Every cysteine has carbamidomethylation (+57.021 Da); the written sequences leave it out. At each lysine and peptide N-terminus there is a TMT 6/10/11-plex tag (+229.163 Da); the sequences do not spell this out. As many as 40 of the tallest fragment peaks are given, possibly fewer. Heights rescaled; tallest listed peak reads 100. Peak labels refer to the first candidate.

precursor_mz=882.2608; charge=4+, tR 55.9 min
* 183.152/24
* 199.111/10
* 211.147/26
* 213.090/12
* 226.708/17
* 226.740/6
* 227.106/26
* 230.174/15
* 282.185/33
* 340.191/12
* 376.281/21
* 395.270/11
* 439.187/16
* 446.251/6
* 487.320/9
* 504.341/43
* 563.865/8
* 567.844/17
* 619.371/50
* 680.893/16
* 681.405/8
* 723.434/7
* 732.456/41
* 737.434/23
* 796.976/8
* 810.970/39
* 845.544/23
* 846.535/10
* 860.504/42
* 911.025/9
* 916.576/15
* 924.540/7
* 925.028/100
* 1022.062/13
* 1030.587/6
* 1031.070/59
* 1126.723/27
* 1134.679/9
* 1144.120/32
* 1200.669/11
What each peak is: 183.152: int(LP-CO); 199.111: int(PE-CO); 211.147: int(LP); 213.090: int(PD); 227.106: int(PE); 230.174: whole tag; 282.185: int(PLA); 340.191: int(PEL); 376.281: y1; 395.270: int(LPLA); 439.187: int(EPDP); 446.251: b2; 487.320: y2-NH3; 504.341: y2; 563.865: y8++; 567.844: b6++; 619.371: y3; 680.893: b8++; 681.405: b8++ M+1; 732.456: y4; 737.434: b9++; 810.970: b10++; 845.544: y5; 846.535: y5 M+1; 860.504: b11++; 916.576: y6; 925.028: b12++; 1022.062: b14-H2O++; 1031.070: b14++; 1126.723: y8; 1134.679: b6; 1144.120: b16++; 1200.669: b17++
Plausible peptides:
* SEIMSKPELFVEPDPELPLALLDQK (confidence 0.99)
Modified residues: only the fixed ones; Chemical formula: C153[13C]12H268N31[15N]3O47S; Intensity explained: 93%; Backbone bonds with an ion: 16 of 24; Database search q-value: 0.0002; Neutral mass: 3525.014 Da; Order taken from the database: S1-E2, I3-K6, P7-E8, P13-D14, P15-E16, P18-L19

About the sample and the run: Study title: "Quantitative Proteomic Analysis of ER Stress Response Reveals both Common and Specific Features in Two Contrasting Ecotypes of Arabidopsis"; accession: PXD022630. The specimen is from Arabidopsis thaliana. Experimental condition: material: whole seedlings. Proteolysis was carried out with trypsin. MS instrument: Q Exactive | fragmentation: HCD.